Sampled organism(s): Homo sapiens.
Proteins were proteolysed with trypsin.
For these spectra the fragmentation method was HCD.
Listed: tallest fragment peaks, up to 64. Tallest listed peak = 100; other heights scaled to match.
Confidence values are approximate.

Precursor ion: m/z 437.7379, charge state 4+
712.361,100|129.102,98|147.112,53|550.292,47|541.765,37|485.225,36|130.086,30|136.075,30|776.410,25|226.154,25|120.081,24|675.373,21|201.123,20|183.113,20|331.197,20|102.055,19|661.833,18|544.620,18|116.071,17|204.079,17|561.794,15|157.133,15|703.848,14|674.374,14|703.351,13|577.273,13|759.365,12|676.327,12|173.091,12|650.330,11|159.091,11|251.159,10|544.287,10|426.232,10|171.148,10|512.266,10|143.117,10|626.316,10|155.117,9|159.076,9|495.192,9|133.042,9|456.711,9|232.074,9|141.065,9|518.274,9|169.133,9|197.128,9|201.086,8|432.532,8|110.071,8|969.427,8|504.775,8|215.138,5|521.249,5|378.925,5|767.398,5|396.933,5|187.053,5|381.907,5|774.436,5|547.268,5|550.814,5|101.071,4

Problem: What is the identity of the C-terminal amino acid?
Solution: Lysine [K].

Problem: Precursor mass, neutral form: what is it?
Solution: M = (m/z − 1.00728) × 4 = 1746.922 Da.

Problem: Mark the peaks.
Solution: y1 +K (147.112), y5 (521.249), y9++ (504.775), y10++ +N (561.794), y11++ +E (626.316), y12++ +A (661.833), y13++ +T (712.361), y14++ +K (776.410), y15+++ +P (550.292), b2 +VP (197.128), y1-H2O (129.102), y1-NH3 (130.086), y13-H2O++ (703.351), y13-NH3++ (703.848), y14-H2O++ (767.398), a2 (169.133), Imm-E (102.055), Imm-F (120.081)

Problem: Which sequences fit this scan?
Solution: VPKTAENFRALSTGEK
Estimated confidence: 0.99